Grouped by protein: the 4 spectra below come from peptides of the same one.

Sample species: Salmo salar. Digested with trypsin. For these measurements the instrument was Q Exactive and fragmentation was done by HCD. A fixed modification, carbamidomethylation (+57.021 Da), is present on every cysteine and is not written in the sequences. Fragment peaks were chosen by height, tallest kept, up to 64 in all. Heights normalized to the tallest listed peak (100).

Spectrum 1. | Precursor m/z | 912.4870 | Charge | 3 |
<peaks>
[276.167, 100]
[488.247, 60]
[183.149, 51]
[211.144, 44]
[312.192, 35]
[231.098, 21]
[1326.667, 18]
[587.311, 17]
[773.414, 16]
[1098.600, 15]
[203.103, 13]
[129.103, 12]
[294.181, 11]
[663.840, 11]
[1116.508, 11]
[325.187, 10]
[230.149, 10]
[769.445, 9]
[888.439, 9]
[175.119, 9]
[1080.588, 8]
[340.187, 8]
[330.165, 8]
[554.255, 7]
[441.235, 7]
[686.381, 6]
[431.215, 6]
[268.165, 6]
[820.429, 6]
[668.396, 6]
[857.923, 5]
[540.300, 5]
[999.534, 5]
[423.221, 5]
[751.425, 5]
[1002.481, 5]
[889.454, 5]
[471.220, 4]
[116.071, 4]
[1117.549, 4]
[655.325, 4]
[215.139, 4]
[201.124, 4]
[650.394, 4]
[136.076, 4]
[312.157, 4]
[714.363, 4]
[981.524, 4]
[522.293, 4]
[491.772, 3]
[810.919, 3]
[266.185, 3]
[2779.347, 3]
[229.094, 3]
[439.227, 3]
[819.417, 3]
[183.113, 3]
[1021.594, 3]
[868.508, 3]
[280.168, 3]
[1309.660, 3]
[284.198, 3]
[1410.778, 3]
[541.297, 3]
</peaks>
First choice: TEVTKPLETVPLTPINNDSVVPDTR, probability 99%
Annotated peaks:
- 175.119: y1
- 276.167: y2
- 488.247: y4
- 587.311: y5
- 686.381: y6
- 773.414: y7
- 888.439: y8
- 1002.481: y9
- 1326.667: y12
- 663.840: y12++
- 714.363: y13++
- 819.417: y15++
- 231.098: b2
- 330.165: b3
- 431.215: b4
- 769.445: b7
- 999.534: b9
- 1098.600: b10
- 471.220: y4-NH3
- 655.325: y12-NH3++
- 810.919: y15-NH3++
- 312.157: b3-H2O
- 541.297: b5-H2O
- 751.425: b7-H2O
- 441.235: b8-NH3++
- 981.524: b9-H2O
- 1080.588: b10-H2O
- 203.103: a2
- 183.113: VT-H2O internal
- 183.149: PL-CO internal
- 201.124: VT internal
- 211.144: PL internal
- 215.139: LT internal
- 229.094: NN internal
- 230.149: TK internal
- 294.181: PLT-H2O internal
- 312.192: PLT internal
- 325.187: PIN internal
- 340.187: PLE internal
- 439.227: PINN internal
- 540.300: PLETV internal
- 554.255: PINND internal

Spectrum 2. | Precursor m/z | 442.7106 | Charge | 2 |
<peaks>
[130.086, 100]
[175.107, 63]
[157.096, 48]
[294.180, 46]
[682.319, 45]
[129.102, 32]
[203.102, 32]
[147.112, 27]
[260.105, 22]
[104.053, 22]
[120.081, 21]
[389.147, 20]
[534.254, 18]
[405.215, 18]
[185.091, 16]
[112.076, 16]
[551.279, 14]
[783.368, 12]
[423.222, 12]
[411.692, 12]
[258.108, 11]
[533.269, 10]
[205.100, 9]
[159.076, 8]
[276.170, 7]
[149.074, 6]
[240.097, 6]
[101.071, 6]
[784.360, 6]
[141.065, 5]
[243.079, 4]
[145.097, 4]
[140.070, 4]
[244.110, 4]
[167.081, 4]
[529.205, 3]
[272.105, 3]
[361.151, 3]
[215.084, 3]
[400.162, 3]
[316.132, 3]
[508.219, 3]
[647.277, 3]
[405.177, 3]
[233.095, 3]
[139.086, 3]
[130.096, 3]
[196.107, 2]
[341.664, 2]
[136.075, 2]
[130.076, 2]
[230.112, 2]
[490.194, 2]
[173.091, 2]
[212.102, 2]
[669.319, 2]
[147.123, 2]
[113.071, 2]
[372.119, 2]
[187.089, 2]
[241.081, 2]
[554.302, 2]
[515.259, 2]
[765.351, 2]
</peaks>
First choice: TTMQEFK, probability 99%
Annotated peaks:
- 147.112: y1
- 294.180: y2
- 423.222: y3
- 551.279: y4
- 682.319: y5
- 341.664: y5++
- 783.368: y6
- 203.102: b2
- 129.102: y1-H2O
- 130.086: y1-NH3
- 276.170: y2-H2O
- 405.215: y3-H2O
- 533.269: y4-H2O
- 534.254: y4-NH3
- 765.351: y6-H2O
- 185.091: b2-H2O
- 316.132: b3-H2O
- 175.107: a2
- 205.100: TM-CO internal
- 215.084: TM-H2O internal
- 230.112: QE-CO internal
- 233.095: TM internal
- 240.097: QE-H2O internal
- 258.108: QE internal
- 260.105: MQ internal
- 361.151: TMQ internal
- 389.147: MQE internal
- 405.177: QEF internal
- 490.194: TMQE internal
- 101.071: imm(Q)
- 104.053: imm(M)
- 120.081: imm(F)

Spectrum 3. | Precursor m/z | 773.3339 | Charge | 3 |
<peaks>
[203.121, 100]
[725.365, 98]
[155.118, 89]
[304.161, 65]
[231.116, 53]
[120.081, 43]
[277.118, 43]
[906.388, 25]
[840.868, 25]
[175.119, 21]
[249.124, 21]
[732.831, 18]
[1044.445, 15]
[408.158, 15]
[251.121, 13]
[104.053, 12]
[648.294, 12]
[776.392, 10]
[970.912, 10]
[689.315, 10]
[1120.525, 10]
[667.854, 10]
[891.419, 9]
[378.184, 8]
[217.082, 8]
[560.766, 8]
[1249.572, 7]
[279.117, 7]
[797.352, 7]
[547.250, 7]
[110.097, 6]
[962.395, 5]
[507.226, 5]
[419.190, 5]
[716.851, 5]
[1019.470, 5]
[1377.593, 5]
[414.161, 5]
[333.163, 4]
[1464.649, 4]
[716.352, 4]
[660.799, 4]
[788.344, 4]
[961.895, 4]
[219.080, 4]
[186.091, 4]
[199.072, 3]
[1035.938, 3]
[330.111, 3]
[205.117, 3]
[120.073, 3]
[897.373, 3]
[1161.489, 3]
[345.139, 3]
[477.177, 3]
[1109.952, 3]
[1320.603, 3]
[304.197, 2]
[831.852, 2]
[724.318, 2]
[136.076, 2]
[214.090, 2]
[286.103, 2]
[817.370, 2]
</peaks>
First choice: VMFEMSESGAETQDKTQDER, probability 99%
Annotated peaks:
- 175.119: y1
- 304.161: y2
- 419.190: y3
- 547.250: y4
- 648.294: y5
- 776.392: y6
- 891.419: y7
- 1019.470: y8
- 1120.525: y9
- 560.766: y9++
- 1249.572: y10
- 1320.603: y11
- 660.799: y11++
- 689.315: y12++
- 1464.649: y13
- 732.831: y13++
- 797.352: y14++
- 840.868: y15++
- 906.388: y16++
- 970.912: y17++
- 1044.445: y18++
- 1109.952: y19++
- 231.116: b2
- 378.184: b3
- 507.226: b4
- 724.318: y13-NH3++
- 788.344: y14-H2O++
- 831.852: y15-H2O++
- 897.373: y16-H2O++
- 961.895: y17-H2O++
- 962.395: y17-NH3++
- 1035.938: y18-NH3++
- 203.121: a2
- 199.072: SE-H2O internal
- 217.082: SE internal
- 219.080: MS internal
- 249.124: FE-CO internal
- 251.121: MF-CO internal
- 277.118: FE internal
- 279.117: MF internal
- 345.139: TQD internal
- 408.158: MFE internal
- 104.053: imm(M)
- 120.081: imm(F)

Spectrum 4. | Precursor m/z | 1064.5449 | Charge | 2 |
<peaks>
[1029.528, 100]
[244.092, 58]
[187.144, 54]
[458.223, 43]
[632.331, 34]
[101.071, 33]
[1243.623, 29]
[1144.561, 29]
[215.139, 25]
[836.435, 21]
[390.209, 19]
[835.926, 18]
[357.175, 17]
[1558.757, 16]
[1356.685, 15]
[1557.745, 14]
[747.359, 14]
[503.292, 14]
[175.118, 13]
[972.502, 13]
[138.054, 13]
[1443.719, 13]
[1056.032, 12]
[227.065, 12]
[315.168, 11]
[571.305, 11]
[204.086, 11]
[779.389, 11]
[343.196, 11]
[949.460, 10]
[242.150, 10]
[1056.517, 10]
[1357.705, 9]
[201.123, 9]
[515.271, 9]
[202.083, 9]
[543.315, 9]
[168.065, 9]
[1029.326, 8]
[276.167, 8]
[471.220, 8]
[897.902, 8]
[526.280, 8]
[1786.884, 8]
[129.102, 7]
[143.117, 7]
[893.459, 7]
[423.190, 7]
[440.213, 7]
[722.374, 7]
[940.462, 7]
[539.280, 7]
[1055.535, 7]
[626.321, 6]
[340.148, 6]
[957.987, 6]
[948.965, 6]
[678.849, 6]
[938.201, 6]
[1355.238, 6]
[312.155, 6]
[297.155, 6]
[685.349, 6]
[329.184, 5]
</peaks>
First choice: TLQDINSLVDGPKDEINTR, probability 99%
Annotated peaks:
- 175.118: y1
- 276.167: y2
- 390.209: y3
- 503.292: y4
- 632.331: y5
- 747.359: y6
- 972.502: y8
- 1029.528: y9
- 515.271: y9++
- 1144.561: y10
- 1243.623: y11
- 1356.685: y12
- 678.849: y12++
- 1443.719: y13
- 722.374: y13++
- 779.389: y14++
- 835.926: y15++
- 893.459: y16++
- 215.139: b2
- 343.196: b3
- 458.223: b4
- 571.305: b5
- 685.349: b6
- 948.965: y17-NH3++
- 440.213: b4-H2O
- 187.144: a2
- 543.315: a5
- 1055.535: prec-H2O++
- 1056.032: prec-NH3++
- 201.123: SL internal
- 202.083: NS internal
- 242.150: LQ internal
- 244.092: QD internal
- 297.155: INS-H2O internal
- 315.168: INS internal
- 357.175: LQD internal
- 471.220: QDIN internal
- 101.071: imm(Q)
- 836.435: y15++ iso1
- 949.460: y17-NH3++ iso1

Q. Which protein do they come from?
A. Angiotensinogen (ANGT, B5X4A7).

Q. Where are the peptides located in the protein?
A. TEVTKPLETVPLTPINNDSVVPDTR (42-66), TLQDINSLVDGPKDEINTR (162-180), TTMQEFK (269-275), VMFEMSESGAETQDKTQDER (406-425).

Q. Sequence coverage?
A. 71 of its 459 residues (15%).